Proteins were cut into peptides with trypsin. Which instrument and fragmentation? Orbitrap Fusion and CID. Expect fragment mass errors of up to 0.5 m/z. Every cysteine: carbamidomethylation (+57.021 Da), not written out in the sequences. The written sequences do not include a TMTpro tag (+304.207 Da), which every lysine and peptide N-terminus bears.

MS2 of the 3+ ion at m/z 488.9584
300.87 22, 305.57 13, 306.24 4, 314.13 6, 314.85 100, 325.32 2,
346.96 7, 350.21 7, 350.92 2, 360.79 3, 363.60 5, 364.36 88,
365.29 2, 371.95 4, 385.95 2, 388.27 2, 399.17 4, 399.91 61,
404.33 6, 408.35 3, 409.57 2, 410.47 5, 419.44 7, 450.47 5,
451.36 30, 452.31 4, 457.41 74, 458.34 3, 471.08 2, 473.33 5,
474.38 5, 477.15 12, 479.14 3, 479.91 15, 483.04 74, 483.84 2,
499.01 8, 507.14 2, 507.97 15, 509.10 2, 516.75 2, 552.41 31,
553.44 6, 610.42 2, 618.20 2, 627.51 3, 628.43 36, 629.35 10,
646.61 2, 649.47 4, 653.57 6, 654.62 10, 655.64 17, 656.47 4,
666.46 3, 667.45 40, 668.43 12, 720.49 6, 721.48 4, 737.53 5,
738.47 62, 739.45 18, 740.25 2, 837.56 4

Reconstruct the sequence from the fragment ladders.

Converting the precursor at m/z 488.9584 (3+) to neutral mass gives 1463.853 Da.

Take water plus a proton (19.018) as the start and read the y series from the C-terminus:
y1 451.36: +432.34 = K(+304.21)
y2 552.41: +101.05 = T
y3 667.45: +115.04 = D
y4 738.47: +71.02 = A
y5 837.56: +99.09 = V
Beyond the last y ion, up to the whole peptide (MH+): 627.30 = possibly C(+57.02) + Y, or H + W, after taking off the terminal +304.21 (order not shown)

b series read N-terminus first; origin at a proton (1.007):
b1 404.33: +403.32 = V with the terminal +304.21
b3 628.43: +224.10 = possibly H + S (order not shown)

Reading, N- to C-terminus: V[224.10]VADTK (unresolved stretches are given as masses).

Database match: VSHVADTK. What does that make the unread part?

Gap 224.10 -> SH (224.091)
Calculated mass 1463.859 Da; observed 1463.853 Da.

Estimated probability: 99%
Ions assigned:
* 314.85 = b3++
* 364.36 = b4++
* 399.91 = b5++
* 404.33 = b1
* 419.44 = y5++
* 451.36 = y1
* 452.31 = y1 isotope
* 457.41 = b6++
* 473.33 = b2-H2O
* 483.04 = p-H2O+++
* 499.01 = b7-H2O++
* 507.97 = b7++
* 552.41 = y2
* 553.44 = y2 isotope
* 610.42 = b3-H2O
* 628.43 = b3
* 629.35 = b3 isotope
* 667.45 = y3
* 668.43 = y3 isotope
* 738.47 = y4
* 739.45 = y4 isotope
* 837.56 = y5